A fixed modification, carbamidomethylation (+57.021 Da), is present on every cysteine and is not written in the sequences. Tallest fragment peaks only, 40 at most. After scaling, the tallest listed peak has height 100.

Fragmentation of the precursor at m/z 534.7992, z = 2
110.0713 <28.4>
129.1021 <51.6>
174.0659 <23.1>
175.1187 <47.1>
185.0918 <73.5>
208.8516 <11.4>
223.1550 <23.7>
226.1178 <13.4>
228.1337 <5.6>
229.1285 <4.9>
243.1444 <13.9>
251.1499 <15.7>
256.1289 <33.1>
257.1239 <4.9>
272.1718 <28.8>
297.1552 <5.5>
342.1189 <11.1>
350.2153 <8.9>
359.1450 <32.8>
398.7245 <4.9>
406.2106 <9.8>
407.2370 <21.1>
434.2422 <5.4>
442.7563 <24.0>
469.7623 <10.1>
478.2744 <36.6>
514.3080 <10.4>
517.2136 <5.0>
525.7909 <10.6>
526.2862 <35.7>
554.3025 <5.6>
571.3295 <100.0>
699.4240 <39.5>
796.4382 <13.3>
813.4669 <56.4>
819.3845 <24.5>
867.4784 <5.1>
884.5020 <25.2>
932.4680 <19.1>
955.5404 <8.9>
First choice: [Acetyl]-AAANKGNKPR
Confidence: 0.99
Modifications: acetylation on the N-terminus; Calculated monoisotopic mass: 1067.5836 Da; Share of listed intensity explained: 69%; Bonds covered: 8 of 9; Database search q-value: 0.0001; Order not shown by the fragments: N7-K8
Ions assigned:
- y1, 175.1187
- y2, 272.1718
- y4, 514.3080
- y5, 571.3295
- y6, 699.4240
- y6 2+, 350.2153
- y7, 813.4669
- y7 2+, 407.2370
- y8, 884.5020
- y8 2+, 442.7563
- y9, 955.5404
- y9 2+, 478.2744
- b2, 185.0918
- b3, 256.1289
- y5-NH3, 554.3025
- y7-NH3, 796.4382
- y7-NH3 2+, 398.7245
- y8-NH3, 867.4784
- y8-NH3 2+, 434.2422
- y9-NH3 2+, 469.7623
- a3, 228.1337
- parent-H2O 2+, 525.7909
- parent-NH3 2+, 526.2862
- int(NK), 243.1444
- int(AAN), 257.1239

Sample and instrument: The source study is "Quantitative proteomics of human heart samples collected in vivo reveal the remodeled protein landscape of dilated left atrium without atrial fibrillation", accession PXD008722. The sample was prepared from Homo sapiens. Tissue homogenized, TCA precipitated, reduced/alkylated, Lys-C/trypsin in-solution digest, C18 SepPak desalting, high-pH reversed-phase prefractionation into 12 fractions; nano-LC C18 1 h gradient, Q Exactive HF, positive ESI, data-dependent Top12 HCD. Conditions of this sample: material: right atrium biopsy; clinical group: mitral valve regurgitation; fraction: 4. The protein sample was treated with trypsin for digestion. Fragmentation: HCD.